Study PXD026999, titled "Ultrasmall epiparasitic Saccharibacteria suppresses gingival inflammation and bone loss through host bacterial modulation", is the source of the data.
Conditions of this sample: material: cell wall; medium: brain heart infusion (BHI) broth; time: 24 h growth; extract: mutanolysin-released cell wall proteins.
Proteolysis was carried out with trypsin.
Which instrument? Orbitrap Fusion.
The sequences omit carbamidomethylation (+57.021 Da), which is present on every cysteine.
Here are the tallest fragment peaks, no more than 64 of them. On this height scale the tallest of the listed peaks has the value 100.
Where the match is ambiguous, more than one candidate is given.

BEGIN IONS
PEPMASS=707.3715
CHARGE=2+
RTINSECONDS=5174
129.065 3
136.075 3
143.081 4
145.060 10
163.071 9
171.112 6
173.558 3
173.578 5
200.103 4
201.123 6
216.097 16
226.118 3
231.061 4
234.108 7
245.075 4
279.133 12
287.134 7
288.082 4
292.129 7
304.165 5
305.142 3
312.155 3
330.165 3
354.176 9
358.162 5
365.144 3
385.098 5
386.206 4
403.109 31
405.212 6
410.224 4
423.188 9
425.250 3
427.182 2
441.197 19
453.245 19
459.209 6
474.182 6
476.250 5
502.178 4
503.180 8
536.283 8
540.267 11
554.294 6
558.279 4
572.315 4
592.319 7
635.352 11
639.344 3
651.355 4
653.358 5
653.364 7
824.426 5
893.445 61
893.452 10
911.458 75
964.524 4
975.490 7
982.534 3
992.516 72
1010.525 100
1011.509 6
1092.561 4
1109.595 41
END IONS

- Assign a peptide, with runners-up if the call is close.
  1. GPAGAVTVGNSVVAAGS (confidence 99%)

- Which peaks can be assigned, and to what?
  int. AG = 129.065, int. AA = 143.081, y2-H2O = 145.060, y2 = 163.071, int. AV = 171.112, int. AGA = 200.103, int. VT = 201.123, y3-H2O = 216.097, b3 = 226.118, y3 = 234.108, y4-H2O = 287.134, y4 = 305.142, b5 = 354.176, y5-H2O = 386.206, a6 = 425.250, b6 = 453.245, b7-H2O = 536.283, b7 = 554.294, b8-H2O = 635.352, b8 = 653.364, b10 = 824.426, b11-H2O = 893.445, b11 = 911.458, a12 = 982.534, b12-H2O = 992.516, b12 = 1010.525, b13-NH3 = 1092.561, b13 = 1109.595

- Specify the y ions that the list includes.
  y2, y3 and y4.

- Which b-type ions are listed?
  b3, b5, b6, b7, b8, b10, b11, b12 and b13.

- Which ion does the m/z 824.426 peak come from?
  mz=824.426; ion=b10; description=the first 10 residues (GPAGAVTVGN), charge 1+